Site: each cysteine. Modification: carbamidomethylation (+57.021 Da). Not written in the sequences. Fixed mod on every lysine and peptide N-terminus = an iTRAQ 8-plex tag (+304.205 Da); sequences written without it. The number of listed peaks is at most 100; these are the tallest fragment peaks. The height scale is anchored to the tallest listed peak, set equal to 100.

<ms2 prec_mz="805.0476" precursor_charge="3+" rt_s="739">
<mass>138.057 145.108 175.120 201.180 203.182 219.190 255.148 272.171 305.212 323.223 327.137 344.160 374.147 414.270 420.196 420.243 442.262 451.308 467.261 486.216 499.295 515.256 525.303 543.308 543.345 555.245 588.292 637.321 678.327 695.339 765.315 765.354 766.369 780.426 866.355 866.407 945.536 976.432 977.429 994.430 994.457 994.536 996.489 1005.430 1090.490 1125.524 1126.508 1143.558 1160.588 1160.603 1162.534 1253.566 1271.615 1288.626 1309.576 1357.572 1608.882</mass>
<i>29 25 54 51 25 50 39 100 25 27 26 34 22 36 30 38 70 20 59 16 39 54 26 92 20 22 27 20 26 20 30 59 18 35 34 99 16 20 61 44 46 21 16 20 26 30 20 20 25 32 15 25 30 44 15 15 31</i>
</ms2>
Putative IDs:
  HTPGTFTNQMQTSYNEPR	90%
Matched intensity: 42% | Measured neutral mass: 2412.121 Da
Labelled peaks: {"175.120": "y1", "255.148": "y2-NH3", "272.171": "y2", "305.212": "tag ion", "344.160": "int. TNQ", "414.270": "a1", "515.256": "y4", "525.303": "b2-H2O", "678.327": "y5", "765.354": "y6", "780.426": "b5-H2O", "866.407": "y7", "976.432": "y8-H2O", "977.429": "y8-NH3", "994.457": "y8", "1143.558": "b8-NH3", "1160.603": "b8", "1253.566": "y10", "1271.615": "b9-NH3"}

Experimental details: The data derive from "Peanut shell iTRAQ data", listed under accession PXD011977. The sample comes from Arachis hypogaea. Sample conditions: run type: fraction series; material: shell; extract: high-pH reversed-phase peptide fraction; itraq channels: mixed treatment conditions. Digested with trypsin. These spectra were measured on TripleTOF 5600.